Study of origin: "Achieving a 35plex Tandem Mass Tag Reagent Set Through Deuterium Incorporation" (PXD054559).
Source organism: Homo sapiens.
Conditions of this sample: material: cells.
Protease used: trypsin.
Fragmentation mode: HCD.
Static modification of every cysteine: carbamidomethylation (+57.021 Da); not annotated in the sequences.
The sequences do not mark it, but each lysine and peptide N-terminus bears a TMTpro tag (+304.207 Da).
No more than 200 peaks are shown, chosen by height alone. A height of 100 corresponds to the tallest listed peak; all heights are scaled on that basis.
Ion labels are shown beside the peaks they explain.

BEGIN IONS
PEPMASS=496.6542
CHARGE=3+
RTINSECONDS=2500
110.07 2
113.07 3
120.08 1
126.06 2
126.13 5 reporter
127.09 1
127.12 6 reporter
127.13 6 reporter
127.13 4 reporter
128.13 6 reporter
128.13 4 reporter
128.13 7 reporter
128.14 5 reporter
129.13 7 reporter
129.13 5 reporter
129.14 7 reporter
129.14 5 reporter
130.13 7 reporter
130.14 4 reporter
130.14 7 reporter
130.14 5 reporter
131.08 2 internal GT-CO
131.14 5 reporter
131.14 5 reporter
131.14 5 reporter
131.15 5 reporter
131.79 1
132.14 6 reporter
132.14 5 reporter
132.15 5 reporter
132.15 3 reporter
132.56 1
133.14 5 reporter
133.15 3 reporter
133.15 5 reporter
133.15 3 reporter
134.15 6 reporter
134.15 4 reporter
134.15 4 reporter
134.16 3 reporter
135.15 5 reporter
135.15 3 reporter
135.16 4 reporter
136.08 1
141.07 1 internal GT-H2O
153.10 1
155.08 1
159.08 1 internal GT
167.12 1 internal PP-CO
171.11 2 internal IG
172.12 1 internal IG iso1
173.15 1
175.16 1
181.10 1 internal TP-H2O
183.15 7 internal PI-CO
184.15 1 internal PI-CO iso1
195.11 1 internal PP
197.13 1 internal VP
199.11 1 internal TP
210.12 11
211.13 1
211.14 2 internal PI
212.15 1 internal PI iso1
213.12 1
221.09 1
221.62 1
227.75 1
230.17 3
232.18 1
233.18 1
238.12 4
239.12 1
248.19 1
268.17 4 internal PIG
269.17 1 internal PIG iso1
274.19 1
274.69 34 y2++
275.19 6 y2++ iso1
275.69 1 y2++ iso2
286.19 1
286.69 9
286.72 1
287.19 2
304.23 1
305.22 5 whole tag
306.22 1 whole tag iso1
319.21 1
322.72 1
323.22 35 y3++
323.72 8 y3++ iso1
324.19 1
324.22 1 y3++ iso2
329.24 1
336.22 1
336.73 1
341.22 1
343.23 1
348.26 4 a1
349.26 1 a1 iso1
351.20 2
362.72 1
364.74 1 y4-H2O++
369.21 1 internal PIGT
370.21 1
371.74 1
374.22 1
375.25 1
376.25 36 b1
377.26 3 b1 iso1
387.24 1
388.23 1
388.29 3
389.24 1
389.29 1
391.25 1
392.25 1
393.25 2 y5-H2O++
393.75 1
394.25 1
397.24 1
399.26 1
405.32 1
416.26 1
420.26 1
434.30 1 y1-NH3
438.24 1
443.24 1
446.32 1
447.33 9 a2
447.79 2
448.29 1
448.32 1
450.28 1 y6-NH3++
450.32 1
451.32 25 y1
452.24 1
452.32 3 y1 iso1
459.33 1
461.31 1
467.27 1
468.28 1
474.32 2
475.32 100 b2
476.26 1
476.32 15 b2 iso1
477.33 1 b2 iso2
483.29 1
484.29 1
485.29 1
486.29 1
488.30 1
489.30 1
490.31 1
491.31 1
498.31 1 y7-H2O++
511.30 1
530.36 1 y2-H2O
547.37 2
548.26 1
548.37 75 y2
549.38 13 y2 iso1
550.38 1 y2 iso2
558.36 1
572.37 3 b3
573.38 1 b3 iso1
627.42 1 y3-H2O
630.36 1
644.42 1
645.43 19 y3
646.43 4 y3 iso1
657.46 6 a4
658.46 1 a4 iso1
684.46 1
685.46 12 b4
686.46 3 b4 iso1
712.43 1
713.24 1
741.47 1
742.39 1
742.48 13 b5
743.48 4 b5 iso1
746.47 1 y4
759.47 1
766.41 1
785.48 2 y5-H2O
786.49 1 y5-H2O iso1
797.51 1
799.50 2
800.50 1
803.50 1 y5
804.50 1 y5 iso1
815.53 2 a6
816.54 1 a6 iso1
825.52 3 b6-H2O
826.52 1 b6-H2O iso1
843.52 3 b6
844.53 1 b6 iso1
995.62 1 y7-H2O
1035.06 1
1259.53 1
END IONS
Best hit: AVPIGTPPK
Probability correct: 99%
Modified residues: only the fixed ones
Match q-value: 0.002
Protein match: Protein PAT1 homolog 1 (PATL1, Q86TB9)
Neutral mass: 1486.941 Da
Order taken from the database: none